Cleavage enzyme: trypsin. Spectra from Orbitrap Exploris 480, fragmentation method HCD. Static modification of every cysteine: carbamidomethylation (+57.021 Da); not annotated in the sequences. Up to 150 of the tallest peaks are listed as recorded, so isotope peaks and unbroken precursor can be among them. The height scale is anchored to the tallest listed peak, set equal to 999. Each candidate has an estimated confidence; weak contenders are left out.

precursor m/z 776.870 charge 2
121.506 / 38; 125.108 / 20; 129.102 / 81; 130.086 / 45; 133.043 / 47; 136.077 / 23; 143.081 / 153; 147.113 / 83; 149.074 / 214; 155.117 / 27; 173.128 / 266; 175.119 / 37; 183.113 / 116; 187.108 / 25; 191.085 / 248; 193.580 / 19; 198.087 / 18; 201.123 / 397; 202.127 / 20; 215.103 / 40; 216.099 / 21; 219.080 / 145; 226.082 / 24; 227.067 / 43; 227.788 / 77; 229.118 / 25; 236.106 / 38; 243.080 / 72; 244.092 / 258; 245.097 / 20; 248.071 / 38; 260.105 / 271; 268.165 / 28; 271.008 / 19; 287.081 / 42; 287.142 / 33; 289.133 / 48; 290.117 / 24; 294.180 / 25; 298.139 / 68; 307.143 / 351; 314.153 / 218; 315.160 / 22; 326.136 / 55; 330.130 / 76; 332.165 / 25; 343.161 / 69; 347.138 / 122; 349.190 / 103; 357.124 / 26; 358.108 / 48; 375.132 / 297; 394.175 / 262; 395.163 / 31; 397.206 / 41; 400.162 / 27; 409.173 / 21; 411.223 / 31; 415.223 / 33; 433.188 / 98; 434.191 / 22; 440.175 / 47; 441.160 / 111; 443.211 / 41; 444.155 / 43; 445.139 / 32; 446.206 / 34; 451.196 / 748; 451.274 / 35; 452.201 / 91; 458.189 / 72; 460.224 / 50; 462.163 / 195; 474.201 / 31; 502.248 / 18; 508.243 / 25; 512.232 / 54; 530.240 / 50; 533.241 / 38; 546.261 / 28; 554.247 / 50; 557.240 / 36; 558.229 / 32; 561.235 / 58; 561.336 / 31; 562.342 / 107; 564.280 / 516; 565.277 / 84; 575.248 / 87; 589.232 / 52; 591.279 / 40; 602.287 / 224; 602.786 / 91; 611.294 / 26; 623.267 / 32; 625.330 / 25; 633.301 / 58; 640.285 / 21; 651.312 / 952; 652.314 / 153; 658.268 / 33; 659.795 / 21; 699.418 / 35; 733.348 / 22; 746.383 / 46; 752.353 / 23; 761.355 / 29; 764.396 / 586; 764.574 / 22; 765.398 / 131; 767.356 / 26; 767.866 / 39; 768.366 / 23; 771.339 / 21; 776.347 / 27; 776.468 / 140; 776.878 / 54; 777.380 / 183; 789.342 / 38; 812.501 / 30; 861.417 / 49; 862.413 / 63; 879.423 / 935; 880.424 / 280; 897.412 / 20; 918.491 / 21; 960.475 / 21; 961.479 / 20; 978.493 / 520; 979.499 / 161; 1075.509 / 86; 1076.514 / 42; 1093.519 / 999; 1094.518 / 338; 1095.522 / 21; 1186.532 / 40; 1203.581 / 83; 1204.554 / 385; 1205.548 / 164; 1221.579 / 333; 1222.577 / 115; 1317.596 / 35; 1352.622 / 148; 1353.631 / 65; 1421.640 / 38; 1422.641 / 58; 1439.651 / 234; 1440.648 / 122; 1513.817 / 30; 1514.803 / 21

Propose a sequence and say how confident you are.
1. ISMQDVDLSLGSCK, probability 99%

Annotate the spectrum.
129.102	y1-H2O
130.086	y1-NH3
133.043	Imm-C(cam)
147.113	y1
173.128	a2
183.113	b2-H2O
187.108	int. DV-CO
191.085	int. SM-CO
201.123	b2
202.127	b2 isotope
215.103	int. DV
216.099	int. QD-CO
219.080	int. SM
229.118	int. DL
244.092	int. QD
245.097	int. QD isotope
248.071	int. SC
260.105	int. MQ
289.133	y2-H2O
290.117	y2-NH3
307.143	y2
314.153	b3-H2O
330.130	int. DVD
332.165	b3
343.161	int. QDV
347.138	int. SMQ
375.132	int. MQD
394.175	y3
433.188	y4-H2O
434.191	y4-H2O isotope
443.211	int. DVDL
451.196	y4
452.201	y4 isotope
458.189	int. QDVD
460.224	b4
462.163	int. SMQD
474.201	int. MQDV
557.240	b5-H2O
564.280	y5
575.248	b5
602.287	y11-H2O++
602.786	y11-H2O++ isotope
611.294	y11++
633.301	y6-H2O
651.312	y6
652.314	y6 isotope
746.383	y7-H2O
764.396	y7
765.398	y7 isotope
767.866	prec-H2O++
768.366	prec-H2O++ isotope
771.339	b7-H2O
789.342	b7
861.417	y8-H2O
879.423	y8
880.424	y8 isotope
960.475	y9-H2O
961.479	y9-H2O isotope
978.493	y9
979.499	y9 isotope
1075.509	y10-H2O
1076.514	y10-H2O isotope
1093.519	y10
1094.518	y10 isotope
1095.522	y10 2nd isotope
1204.554	y11-NH3
1205.548	y11-NH3 isotope
1221.579	y11
1222.577	y11 isotope
1352.622	y12
1353.631	y12 isotope
1421.640	y13-H2O
1422.641	y13-H2O isotope
1439.651	y13
1440.648	y13 isotope

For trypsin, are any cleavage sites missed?
Missed sites: 0.

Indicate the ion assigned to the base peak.
That's y10 at m/z 1093.519, in other words the last 10 residues (DVDLSLGSCK), charge 1+.